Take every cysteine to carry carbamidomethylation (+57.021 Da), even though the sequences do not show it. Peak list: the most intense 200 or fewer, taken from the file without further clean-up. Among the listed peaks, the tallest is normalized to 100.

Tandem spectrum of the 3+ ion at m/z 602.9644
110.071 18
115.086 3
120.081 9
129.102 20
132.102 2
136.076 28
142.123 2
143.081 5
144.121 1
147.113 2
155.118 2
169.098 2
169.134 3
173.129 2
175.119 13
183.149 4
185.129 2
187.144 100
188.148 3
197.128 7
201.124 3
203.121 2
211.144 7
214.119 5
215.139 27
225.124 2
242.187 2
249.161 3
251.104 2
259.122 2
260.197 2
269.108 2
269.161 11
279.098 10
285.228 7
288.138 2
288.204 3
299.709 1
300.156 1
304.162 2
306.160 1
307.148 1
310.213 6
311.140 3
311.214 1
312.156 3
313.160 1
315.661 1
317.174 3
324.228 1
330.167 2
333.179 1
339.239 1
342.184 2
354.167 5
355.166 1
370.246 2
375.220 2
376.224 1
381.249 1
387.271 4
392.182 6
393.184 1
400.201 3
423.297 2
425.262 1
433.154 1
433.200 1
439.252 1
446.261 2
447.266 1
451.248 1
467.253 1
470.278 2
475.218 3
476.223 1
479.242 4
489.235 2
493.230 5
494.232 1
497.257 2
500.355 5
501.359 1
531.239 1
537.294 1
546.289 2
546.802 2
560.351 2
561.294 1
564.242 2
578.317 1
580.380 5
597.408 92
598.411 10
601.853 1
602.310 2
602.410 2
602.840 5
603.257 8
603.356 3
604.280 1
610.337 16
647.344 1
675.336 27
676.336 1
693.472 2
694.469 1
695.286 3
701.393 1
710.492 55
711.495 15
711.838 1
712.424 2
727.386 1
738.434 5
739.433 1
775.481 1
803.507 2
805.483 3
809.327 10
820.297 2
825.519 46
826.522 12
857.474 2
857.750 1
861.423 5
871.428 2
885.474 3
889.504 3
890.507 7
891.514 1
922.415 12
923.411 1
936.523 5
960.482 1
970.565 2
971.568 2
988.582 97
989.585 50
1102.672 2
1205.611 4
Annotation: 175.119 y1+, 304.162 y2+, 433.200 y3+, 564.242 y4+, 695.286 y5+, 809.327 y6+, 922.415 y7+, 561.294 b4+, 675.336 b5+, 885.474 b7+, 647.344 a5+, 857.474 a7+, 120.081 imm(F), 676.336 b5+ 13C, 923.411 y7+ 13C
Plausible peptides:
1. RFAWNPLINMMEER [90%]
Elemental formula: C80H123N23O21S2 | Monoisotopic mass: 1805.8705 Da | Matched intensity: 9% | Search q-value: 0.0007 | Residues whose order the peaks leave open: R1-W4, P6-L7
Apparently also in the isolation window: TLYDLPIVLR (2+, m/z 601.86): 215.139 b2+, 288.204 y2+, 387.271 y3+, 493.230 b4+, 500.355 y4+, 597.408 y5+, 710.492 y6+, 825.519 y7+, 988.582 y8+

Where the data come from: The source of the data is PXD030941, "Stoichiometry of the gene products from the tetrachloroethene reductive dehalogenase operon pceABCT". The proteins underwent trypsin digestion. Measured on Orbitrap Exploris 480.